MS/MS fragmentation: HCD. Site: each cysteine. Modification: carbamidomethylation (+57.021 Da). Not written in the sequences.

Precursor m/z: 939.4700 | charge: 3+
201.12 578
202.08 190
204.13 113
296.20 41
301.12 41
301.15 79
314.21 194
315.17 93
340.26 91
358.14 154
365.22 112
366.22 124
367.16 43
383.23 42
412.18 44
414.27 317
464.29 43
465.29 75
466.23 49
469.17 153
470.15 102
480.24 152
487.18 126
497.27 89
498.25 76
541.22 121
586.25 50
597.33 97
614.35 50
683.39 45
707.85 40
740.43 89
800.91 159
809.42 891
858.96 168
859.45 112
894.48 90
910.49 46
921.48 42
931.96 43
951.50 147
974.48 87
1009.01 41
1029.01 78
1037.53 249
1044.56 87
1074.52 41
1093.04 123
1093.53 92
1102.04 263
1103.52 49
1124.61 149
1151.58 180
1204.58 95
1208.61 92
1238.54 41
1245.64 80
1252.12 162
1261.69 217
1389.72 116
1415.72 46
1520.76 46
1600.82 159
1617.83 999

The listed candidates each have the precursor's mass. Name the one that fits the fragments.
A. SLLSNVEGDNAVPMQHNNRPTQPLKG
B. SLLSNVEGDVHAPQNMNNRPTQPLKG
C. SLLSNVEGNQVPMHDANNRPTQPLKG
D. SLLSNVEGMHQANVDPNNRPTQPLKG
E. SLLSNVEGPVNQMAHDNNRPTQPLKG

The peptide is SLLSNVEGDNAVPMQHNNRPTQPLKG (A). For the b and y ions, the match counts are 21 for A, 14 for B, 13 for C, 13 for D and 13 for E.

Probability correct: 90%
Annotation: b2 201.12, internal SN 202.08, y2 204.13, b3-18 296.20, internal DNA 301.12, internal SNV 301.15, b3 314.21, internal LSN 315.17, internal GDNA 358.14, b4-18 383.23, y4 414.27, b5-18 497.27, b5-17 498.25, b6-17 597.33, b6 614.35, y7 740.43, y14-17(2+) 800.91, y14(2+) 809.42, y15(2+) 858.96, y16(2+) 894.48, y17(2+) 951.50, y18(2+) 1009.01, y19-17(2+) 1029.01, y19(2+) 1037.53, y20-18(2+) 1093.04, y20-17(2+) 1093.53, y20(2+) 1102.04, y10 1124.61, y21(2+) 1151.58, y22(2+) 1208.61, y23(2+) 1252.12, y11 1261.69, y12 1389.72, y13 1520.76, y14-17 1600.82, y14 1617.83